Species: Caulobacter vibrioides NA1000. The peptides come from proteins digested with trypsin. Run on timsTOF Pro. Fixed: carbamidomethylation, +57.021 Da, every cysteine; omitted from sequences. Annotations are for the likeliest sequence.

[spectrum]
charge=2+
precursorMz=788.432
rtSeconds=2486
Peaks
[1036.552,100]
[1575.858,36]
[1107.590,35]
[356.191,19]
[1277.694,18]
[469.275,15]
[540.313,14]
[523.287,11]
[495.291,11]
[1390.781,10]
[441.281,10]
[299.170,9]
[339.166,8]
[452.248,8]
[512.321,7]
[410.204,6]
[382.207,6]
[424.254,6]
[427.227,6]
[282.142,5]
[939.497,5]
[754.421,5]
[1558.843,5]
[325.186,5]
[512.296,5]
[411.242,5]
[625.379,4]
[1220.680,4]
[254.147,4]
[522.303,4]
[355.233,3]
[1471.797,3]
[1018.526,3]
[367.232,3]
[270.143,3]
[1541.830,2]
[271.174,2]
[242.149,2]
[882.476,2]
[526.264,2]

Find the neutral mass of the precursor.
By the relation M = (m/z − 1.00728) × 2, M is 1574.849 Da.

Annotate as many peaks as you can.
y3 +HVR 411.242
y4 +T 512.296
y5 +I 625.379
y6 +E 754.421
y7 +Q 882.476
y8 +G 939.497
y9 +P 1036.552
y10 +A 1107.590
y11 +L 1220.680
y12 +G 1277.694
y13 +L 1390.781
b3 +NAL 299.170
b4 +G 356.191
b5 +L 469.275
b6 +A 540.313
b3-NH3 282.142
b4-NH3 339.166
b5-NH3 452.248
b6-H2O 522.303
b6-NH3 523.287
a3 271.174
a5 441.281
a6 512.321
prec 1575.858
internal-ALG 242.149
internal-ALGL 355.233

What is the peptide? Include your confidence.
NALGLAPGQEITHVR 99%

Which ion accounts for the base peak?
m/z 1036.552 = y9; the last 9 residues (PGQEITHVR), charge 1+.

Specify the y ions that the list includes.
y3, y4, y5, y6, y7, y8, y9, y10, y11, y12 and y13.

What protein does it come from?
Arginine N-succinyltransferase, beta chain (CCNA_00617, A0A0H3C7E0), residues 332 to 346.

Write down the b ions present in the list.
b3, b4, b5 and b6.